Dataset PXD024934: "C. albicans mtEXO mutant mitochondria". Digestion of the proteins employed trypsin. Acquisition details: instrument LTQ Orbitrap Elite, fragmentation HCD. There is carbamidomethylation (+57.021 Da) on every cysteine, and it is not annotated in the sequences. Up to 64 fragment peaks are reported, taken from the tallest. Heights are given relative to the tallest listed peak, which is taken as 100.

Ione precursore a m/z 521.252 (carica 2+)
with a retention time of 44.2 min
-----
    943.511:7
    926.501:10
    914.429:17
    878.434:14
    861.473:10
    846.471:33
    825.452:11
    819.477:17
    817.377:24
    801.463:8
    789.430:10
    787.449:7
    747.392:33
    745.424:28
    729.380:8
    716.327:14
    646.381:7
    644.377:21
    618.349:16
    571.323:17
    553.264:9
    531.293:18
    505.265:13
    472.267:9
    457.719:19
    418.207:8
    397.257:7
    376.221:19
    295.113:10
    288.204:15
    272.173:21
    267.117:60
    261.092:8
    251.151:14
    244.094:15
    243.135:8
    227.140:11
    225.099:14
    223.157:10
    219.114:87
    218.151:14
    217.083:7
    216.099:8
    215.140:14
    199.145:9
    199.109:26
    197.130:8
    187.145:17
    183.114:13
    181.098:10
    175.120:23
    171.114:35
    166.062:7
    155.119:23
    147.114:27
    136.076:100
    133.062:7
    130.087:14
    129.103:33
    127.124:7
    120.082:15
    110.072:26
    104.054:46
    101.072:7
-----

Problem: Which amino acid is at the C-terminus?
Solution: Residue: lysine (K).

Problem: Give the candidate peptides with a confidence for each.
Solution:
1) YMEIESAAK | near certain

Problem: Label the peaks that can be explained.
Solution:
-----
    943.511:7 ?
    926.501:10 ?
    914.429:17 ?
    878.434:14 y8
    861.473:10 ?
    846.471:33 ?
    825.452:11 ?
    819.477:17 ?
    817.377:24 ?
    801.463:8 ?
    789.430:10 ?
    787.449:7 ?
    747.392:33 y7
    745.424:28 ?
    729.380:8 y7-H2O
    716.327:14 ?
    646.381:7 ?
    644.377:21 ?
    618.349:16 y6
    571.323:17 ?
    553.264:9 ?
    531.293:18 ?
    505.265:13 y5
    472.267:9 ?
    457.719:19 ?
    418.207:8 ?
    397.257:7 ?
    376.221:19 y4
    295.113:10 b2
    288.204:15 ?
    272.173:21 ?
    267.117:60 a2
    261.092:8 ?
    251.151:14 ?
    244.094:15 ?
    243.135:8 ?
    227.140:11 ?
    225.099:14 ?
    223.157:10 ?
    219.114:87 ?
    218.151:14 y2
    217.083:7 ?
    216.099:8 ?
    215.140:14 ?
    199.145:9 ?
    199.109:26 ?
    197.130:8 ?
    187.145:17 ?
    183.114:13 ?
    181.098:10 ?
    175.120:23 ?
    171.114:35 ?
    166.062:7 ?
    155.119:23 ?
    147.114:27 y1
    136.076:100 immonium Y
    133.062:7 ?
    130.087:14 y1-NH3
    129.103:33 y1-H2O
    127.124:7 ?
    120.082:15 ?
    110.072:26 ?
    104.054:46 immonium M
    101.072:7 ?
-----